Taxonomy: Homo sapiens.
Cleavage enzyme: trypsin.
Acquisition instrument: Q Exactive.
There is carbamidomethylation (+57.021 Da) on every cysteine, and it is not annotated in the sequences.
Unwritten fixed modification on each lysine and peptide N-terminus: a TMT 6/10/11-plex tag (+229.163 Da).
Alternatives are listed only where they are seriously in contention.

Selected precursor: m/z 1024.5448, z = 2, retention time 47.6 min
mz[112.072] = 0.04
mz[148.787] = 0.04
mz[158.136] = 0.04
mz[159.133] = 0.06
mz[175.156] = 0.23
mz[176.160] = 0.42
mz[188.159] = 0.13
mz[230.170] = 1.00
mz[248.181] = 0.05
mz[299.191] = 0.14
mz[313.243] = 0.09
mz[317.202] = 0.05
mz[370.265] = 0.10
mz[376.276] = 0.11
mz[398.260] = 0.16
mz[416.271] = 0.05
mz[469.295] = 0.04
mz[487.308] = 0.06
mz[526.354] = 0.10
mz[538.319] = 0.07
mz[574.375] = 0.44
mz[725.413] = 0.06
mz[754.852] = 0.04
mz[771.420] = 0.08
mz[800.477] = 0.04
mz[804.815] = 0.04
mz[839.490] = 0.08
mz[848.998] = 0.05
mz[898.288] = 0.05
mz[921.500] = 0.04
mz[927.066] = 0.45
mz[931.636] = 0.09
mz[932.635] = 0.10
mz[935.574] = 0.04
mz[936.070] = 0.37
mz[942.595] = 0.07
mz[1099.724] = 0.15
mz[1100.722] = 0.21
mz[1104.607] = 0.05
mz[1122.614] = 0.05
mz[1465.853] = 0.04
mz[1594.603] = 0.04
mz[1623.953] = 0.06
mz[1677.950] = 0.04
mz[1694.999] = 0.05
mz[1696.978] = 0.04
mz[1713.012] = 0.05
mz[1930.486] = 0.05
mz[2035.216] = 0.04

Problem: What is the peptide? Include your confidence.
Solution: SVAS(ph)S(ph)QPAKPTK, 0.85 or S(ph)VAS(ph)SQPAKPTK, 0.05 or S(ph)VASS(ph)QPAKPTK, 0.05
Too few site-determining ions to place the modification firmly.

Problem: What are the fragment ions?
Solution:
376.276  y1
574.375  y3
931.636  y4
1099.724  y6
317.202  b1
416.271  b2
487.308  b3
398.260  b2-H2O
469.295  b3-H2O
230.170  cleaved tag
932.635  y4 isotope

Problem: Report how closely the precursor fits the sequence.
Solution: Calculated m/z 1024.5435 implies an error of +1.3 ppm.

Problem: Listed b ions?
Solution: b1, b2 and b3.

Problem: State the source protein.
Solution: Tight junction protein 1 (TJP1, Q07157), residues 175 to 186.